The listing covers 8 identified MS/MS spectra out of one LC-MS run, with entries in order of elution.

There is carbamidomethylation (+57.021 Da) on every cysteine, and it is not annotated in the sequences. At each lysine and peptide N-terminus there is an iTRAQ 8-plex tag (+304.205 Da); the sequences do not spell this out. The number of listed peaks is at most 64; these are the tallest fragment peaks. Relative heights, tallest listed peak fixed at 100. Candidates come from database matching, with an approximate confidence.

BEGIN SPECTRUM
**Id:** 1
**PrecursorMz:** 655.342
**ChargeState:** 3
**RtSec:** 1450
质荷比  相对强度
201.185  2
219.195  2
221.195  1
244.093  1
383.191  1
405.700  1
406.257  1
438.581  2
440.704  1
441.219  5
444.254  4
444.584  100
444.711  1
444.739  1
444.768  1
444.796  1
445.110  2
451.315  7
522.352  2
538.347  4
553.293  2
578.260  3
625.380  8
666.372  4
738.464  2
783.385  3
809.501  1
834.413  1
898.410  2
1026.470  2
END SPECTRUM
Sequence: TM[+15.9949]TEDQEALSSK, confident
Molecular formula: C67[13C]14H138N20[15N]2O31S
Backbone bonds with an ion: 10 of 11
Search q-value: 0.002
Annotated peaks: 451.315 is y1 +K, 538.347 is y2 +S, 625.380 is y3 +S, 738.464 is y4 +L, 809.501 is y5 +A, 406.257 is b1 +T, 553.293 is b2 +M[+15.9949], 783.385 is b4 +TE, 898.410 is b5 +D, 1026.470 is b6 +Q, 834.413 is b5-64

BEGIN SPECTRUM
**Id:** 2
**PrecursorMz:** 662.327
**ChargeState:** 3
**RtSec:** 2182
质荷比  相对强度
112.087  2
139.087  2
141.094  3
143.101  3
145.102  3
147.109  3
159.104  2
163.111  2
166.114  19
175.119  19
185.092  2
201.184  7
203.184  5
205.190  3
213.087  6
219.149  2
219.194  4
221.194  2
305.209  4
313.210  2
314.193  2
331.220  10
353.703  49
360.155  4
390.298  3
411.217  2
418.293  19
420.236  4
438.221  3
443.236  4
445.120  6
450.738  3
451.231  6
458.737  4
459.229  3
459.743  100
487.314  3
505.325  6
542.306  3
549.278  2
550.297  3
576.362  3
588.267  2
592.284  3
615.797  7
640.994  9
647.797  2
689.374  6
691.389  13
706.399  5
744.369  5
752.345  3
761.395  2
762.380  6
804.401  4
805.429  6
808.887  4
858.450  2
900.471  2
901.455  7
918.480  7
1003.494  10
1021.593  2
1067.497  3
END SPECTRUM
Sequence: LSADNM[+15.9949]DPDFVERR, confident
Molecular formula: C76[13C]7H133N24[15N]O29S
Backbone bonds with an ion: 10 of 13
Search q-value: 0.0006
Annotated peaks: 175.119 is y1 +R, 331.220 is y2 +R, 166.114 is y2(2+), 706.399 is y5 +FVE, 353.703 is y5(2+), 411.217 is y6(2+) +D, 918.480 is y7 +P, 459.743 is y7(2+), 647.797 is y10(2+) +NM[+15.9949]D, 418.293 is b1 +L, 505.325 is b2 +S, 576.362 is b3 +A, 691.389 is b4 +D, 805.429 is b5 +N, 1067.497 is b7 +M[+15.9949]D, 313.210 is y2-18, 314.193 is y2-17, 443.236 is y3-17, 542.306 is y4-17, 689.374 is y5-17, 804.401 is y6-17, 900.471 is y7-18, 901.455 is y7-17, 450.738 is y7-18(2+), 451.231 is y7-17(2+), 615.797 is y10-64(2+), 487.314 is b2-18, 1003.494 is b7-64, 390.298 is a1, 640.994 is precursor-64(3+), 185.092 is internal DP-28, 213.087 is internal DP, 360.155 is internal PDF, 459.229 is internal PDFV, 588.267 is internal PDFVE, 744.369 is internal PDFVER, 112.087 is immonium R-17, 305.209 is intact tag

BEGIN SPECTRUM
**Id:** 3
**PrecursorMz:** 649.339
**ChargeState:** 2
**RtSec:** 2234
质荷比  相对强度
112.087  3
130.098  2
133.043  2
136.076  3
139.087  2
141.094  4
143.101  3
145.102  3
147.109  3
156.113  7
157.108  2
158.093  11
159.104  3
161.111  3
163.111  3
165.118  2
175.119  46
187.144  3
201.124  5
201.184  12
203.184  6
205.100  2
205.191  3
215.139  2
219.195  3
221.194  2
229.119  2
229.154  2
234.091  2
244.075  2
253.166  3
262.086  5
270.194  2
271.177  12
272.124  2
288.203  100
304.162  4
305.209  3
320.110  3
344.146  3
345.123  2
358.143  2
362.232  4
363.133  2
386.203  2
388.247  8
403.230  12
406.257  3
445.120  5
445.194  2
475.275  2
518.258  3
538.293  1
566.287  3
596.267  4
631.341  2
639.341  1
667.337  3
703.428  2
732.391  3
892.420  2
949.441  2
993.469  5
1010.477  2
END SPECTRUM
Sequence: TCTLDDLR, confident
Molecular formula: C46[13C]7H92N15[15N]O19S
Backbone bonds with an ion: 7 of 7
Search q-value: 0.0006
Annotated peaks: 175.119 is y1 +R, 288.203 is y2 +L, 403.230 is y3 +D, 518.258 is y4 +D, 631.341 is y5 +L, 732.391 is y6 +T, 892.420 is y7 +C, 406.257 is b1 +T, 566.287 is b2 +C, 667.337 is b3 +T, 1010.477 is b6 +LDD, 157.108 is y1-18, 158.093 is y1-17, 270.194 is y2-18, 271.177 is y2-17, 386.203 is y3-17, 538.293 is a2, 639.341 is a3, 187.144 is internal TL-28, 201.124 is internal LD-28, 215.139 is internal TL, 229.119 is internal LD, 234.091 is internal CT-28, 244.075 is internal CT-18, 262.086 is internal CT, 344.146 is internal LDD, 445.194 is internal TLDD, 112.087 is immonium R-17, 133.043 is immonium C(cam), 305.209 is intact tag

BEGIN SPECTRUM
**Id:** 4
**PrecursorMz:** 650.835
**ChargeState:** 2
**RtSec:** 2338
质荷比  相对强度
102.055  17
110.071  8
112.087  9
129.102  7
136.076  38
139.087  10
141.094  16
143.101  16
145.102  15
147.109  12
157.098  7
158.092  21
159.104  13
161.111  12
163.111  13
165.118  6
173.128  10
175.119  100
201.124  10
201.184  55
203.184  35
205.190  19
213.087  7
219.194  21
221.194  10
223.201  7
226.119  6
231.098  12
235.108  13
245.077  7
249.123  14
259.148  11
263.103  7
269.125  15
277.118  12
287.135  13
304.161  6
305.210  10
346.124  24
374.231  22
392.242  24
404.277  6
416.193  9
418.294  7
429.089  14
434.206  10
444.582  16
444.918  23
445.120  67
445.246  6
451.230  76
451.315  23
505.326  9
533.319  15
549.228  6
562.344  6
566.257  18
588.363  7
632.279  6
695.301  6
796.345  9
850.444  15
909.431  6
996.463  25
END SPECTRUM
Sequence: SLTEDFER, confident
Molecular formula: C49[13C]7H89N14[15N]O20
Backbone bonds with an ion: 7 of 7
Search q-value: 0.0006
Annotated peaks: 175.119 is y1 +R, 304.161 is y2 +E, 451.230 is y3 +F, 566.257 is y4 +D, 695.301 is y5 +E, 796.345 is y6 +T, 909.431 is y7 +L, 392.242 is b1 +S, 505.326 is b2 +L, 850.444 is b5 +TED, 158.092 is y1-17, 287.135 is y2-17, 434.206 is y3-17, 549.228 is y4-17, 588.363 is b3-18, 346.124 is internal TED, 102.055 is immonium E, 112.087 is immonium R-17, 305.210 is intact tag

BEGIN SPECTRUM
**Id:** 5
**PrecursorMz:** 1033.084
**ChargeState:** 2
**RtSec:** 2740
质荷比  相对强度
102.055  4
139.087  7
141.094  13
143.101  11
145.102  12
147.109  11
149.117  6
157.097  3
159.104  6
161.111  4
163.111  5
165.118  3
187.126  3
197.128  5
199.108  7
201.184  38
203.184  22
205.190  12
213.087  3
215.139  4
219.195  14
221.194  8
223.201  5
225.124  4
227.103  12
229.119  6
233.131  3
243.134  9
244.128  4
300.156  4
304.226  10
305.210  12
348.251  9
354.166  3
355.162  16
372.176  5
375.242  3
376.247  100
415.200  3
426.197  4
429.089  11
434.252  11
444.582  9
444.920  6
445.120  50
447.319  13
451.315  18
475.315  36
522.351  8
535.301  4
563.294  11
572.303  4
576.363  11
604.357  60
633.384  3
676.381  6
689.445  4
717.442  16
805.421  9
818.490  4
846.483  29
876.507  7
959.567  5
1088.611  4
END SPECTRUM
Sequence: AVEIEIETPEQAK, confident
Molecular formula: C77[13C]14H153N21[15N]2O30
Backbone bonds with an ion: 10 of 12
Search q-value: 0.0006
Annotated peaks: 451.315 is y1 +K, 522.351 is y2 +A, 876.507 is y5 +PEQ, 376.247 is b1 +A, 475.315 is b2 +V, 604.357 is b3 +E, 717.442 is b4 +I, 846.483 is b5 +E, 959.567 is b6 +I, 1088.611 is b7 +E, 633.384 is y3-17, 348.251 is a1, 447.319 is a2, 576.363 is a3, 689.445 is a4, 818.490 is a5, 199.108 is internal TP, 215.139 is internal EI-28, 225.124 is internal EI-18, 227.103 is internal PE, 229.119 is internal VE, 243.134 is internal EI, 354.166 is internal EIE-18, 355.162 is internal PEQ, 372.176 is internal EIE, 426.197 is internal PEQA, 102.055 is immonium E, 305.210 is intact tag

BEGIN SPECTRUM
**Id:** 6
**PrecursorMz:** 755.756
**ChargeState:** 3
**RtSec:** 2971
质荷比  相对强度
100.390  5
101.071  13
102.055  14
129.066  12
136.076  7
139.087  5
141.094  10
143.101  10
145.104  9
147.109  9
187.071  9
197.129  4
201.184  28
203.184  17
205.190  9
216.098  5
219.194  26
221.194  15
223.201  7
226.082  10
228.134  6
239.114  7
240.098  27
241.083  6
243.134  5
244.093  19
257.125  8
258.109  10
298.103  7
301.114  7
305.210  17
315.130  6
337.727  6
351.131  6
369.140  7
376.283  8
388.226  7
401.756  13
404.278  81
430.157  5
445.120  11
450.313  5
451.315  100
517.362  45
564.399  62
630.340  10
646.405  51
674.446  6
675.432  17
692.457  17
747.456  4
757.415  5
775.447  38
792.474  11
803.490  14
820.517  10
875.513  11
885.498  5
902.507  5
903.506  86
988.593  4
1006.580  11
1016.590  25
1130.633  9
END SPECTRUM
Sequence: VLEEQINEGEQQLK, confident
Molecular formula: C84[13C]14H165N25[15N]2O33
Backbone bonds with an ion: 12 of 13
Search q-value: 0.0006
Annotated peaks: 451.315 is y1 +K, 564.399 is y2 +L, 692.457 is y3 +Q, 820.517 is y4 +Q, 1006.580 is y6 +GE, 404.278 is b1 +V, 517.362 is b2 +L, 646.405 is b3 +E, 775.447 is b4 +E, 903.506 is b5 +Q, 1016.590 is b6 +I, 1130.633 is b7 +N, 674.446 is y3-18, 675.432 is y3-17, 803.490 is y4-17, 885.498 is b5-18, 376.283 is a1, 747.456 is a4, 875.513 is a5, 988.593 is a6, 187.071 is internal EG, 216.098 is internal NE-28, 226.082 is internal NE-18, 228.134 is internal IN, 240.098 is internal EQ-18, 243.134 is internal LE, 244.093 is internal NE, 257.125 is internal QQ, 258.109 is internal EQ, 301.114 is internal NEG, 315.130 is internal GEQ, 430.157 is internal NEGE, 101.071 is immonium Q, 102.055 is immonium E, 305.210 is intact tag

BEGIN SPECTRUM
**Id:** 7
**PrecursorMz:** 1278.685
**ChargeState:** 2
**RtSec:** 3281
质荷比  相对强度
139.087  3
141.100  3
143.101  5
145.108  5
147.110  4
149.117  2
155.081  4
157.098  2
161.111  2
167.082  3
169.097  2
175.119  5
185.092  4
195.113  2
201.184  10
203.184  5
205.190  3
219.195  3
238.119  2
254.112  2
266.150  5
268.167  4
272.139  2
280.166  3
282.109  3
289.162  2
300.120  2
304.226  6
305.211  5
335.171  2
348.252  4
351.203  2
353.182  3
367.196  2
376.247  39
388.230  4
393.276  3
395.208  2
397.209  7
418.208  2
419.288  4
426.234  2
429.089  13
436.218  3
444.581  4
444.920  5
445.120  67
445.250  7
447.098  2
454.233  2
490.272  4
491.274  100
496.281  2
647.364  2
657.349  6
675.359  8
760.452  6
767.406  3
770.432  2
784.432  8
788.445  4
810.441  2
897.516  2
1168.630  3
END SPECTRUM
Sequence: ADPSLFPPASTPSSLPGLEVNR, probable
Molecular formula: C107[13C]7H182N29[15N]O36
Backbone bonds with an ion: 10 of 21
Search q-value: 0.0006
Annotated peaks: 175.119 is y1 +R, 289.162 is y2 +N, 388.230 is y3 +V, 784.432 is y7, 897.516 is y8 +L, 1168.630 is y11 +PSS, 376.247 is b1 +A, 491.274 is b2 +D, 675.359 is b4 +PS, 788.445 is b5 +L, 272.139 is y2-17, 767.406 is y7-17, 657.349 is b4-18, 770.432 is b5-18, 348.252 is a1, 647.364 is a4, 760.452 is a5, 141.100 is internal PA-28, 155.081 is internal PG, 157.098 is internal PS-28, 167.082 is internal PS-18, 169.097 is internal PA, 185.092 is internal PS, 195.113 is internal PP, 266.150 is internal PPA, 268.167 is internal LPG, 282.109 is internal DPS-18, 300.120 is internal DPS, 353.182 is internal PPAS, 397.209 is internal PGLE, 445.250 is internal PSLF, 454.233 is internal PPAST, 496.281 is internal PGLEV, 305.211 is intact tag

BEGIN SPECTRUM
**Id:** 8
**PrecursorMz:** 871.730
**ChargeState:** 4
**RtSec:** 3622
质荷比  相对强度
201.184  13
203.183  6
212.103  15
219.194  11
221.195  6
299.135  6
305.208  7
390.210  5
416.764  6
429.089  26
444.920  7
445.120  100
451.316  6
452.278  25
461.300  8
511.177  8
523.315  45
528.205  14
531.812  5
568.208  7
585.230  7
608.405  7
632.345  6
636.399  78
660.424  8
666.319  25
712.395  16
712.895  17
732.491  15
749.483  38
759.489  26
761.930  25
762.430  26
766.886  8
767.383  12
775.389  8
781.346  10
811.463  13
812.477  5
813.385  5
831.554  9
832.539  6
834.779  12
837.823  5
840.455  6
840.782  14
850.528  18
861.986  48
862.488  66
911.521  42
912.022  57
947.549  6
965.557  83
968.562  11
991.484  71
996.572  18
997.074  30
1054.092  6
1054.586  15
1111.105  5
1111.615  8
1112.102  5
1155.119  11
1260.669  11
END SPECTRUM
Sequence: FAILTDPNSNDGLVTVVKPIDFETNR, confident
Molecular formula: C142[13C]14H251N39[15N]2O48
Backbone bonds with an ion: 18 of 25
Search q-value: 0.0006
Annotated peaks: 390.210 is y3 +TNR, 666.319 is y5 +FE, 781.346 is y6 +D, 991.484 is y8 +PI, 712.395 is y9(2+) +K, 761.930 is y10(2+) +V, 811.463 is y11(2+) +V, 861.986 is y12(2+) +T, 911.521 is y13(2+) +V, 996.572 is y15(2+) +GL, 1054.092 is y16(2+) +D, 1111.105 is y17(2+) +N, 840.455 is y20(3+) +PNS, 452.278 is b1 +F, 523.315 is b2 +A, 636.399 is b3 +I, 749.483 is b4 +L, 850.528 is b5 +T, 965.557 is b6 +D, 947.549 is b6-18, 608.405 is a3, 212.103 is internal PN, 299.135 is internal PNS, 528.205 is internal PNSND, 585.230 is internal PNSNDG, 732.491 is internal TVVK, 305.208 is intact tag, 712.895 is y9(2+) iso1, 762.430 is y10(2+) iso1, 840.782 is y20(3+) iso1, 862.488 is y12(2+) iso1, 912.022 is y13(2+) iso1, 997.074 is y15(2+) iso1, 1054.586 is y16(2+) iso1, 1111.615 is y17(2+) iso1, 1112.102 is y17(2+) iso2

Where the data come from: Organism of origin: Rattus rattus. Recorded for this sample: material: INS-1E insulinoma cells; strain: INS-1E. Proteins were proteolysed with trypsin. Instrument: LTQ Orbitrap Velos; fragmentation: HCD.